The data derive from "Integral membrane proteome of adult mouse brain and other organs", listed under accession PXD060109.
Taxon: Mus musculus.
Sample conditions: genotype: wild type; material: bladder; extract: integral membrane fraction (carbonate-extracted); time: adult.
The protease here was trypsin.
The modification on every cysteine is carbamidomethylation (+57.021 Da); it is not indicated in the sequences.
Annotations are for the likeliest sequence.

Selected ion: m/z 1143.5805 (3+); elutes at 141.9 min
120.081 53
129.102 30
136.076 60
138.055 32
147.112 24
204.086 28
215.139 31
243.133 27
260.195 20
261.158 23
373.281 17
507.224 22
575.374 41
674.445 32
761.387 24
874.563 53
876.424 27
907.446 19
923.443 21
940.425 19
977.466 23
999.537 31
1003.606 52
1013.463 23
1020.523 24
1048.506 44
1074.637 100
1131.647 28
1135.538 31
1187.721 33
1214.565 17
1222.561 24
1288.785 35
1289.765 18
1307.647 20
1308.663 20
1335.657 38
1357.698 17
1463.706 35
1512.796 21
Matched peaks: nothing assigned
Proposed peptides: not identified
Observed mass: 3427.720 Da